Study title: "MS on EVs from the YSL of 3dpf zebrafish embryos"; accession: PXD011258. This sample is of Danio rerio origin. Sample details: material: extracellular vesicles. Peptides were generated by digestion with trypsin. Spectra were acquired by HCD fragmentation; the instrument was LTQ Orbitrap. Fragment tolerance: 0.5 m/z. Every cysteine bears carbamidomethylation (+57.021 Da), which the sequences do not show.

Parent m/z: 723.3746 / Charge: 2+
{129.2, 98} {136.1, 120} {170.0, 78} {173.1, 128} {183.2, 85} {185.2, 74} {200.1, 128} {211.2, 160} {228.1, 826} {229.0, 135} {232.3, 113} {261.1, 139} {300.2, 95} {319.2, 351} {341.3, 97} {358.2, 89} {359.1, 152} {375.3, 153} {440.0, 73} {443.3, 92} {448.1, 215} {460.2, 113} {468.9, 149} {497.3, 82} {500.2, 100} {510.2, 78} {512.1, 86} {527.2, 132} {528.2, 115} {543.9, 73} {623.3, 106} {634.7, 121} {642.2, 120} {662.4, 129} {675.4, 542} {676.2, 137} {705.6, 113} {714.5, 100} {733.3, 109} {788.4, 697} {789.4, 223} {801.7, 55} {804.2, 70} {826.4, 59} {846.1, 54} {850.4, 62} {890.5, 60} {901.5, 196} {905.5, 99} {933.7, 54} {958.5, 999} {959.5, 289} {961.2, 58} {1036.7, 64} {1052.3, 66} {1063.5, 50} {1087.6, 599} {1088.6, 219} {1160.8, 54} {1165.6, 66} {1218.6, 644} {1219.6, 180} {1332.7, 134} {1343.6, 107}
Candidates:
1) INMEGLLNLESGR - 0.99
Chemical formula: C60H104N18O21S
Calculated mass: 1444.7344 Da
Error: +0.2 ppm
Explained intensity: 64%
Cleavages seen: 9 of 12
Protein: Apolipoprotein B-100 (apoba, A0A8N7T7N7)
Protein positions: 1593-1605
Taxon: Danio rerio
Observed mass: 1444.735 Da
Annotated peaks: y9 at 958.5, b2 at 228.1, y7 at 788.4, y11 at 1218.6, y10 at 1087.6, y6 at 675.4, y3 at 319.2, y9 iso1 at 959.5, y7 iso1 at 789.4, y10 iso1 at 1088.6, y4 at 448.1, y8 at 901.5, y11 iso1 at 1219.6, b2-NH3 at 211.2, b3 at 359.1, y6 iso1 at 676.2, y12 at 1332.7, b5-H2O at 527.2, a2 at 200.1, a4 at 460.2, parent-H2O++ at 714.5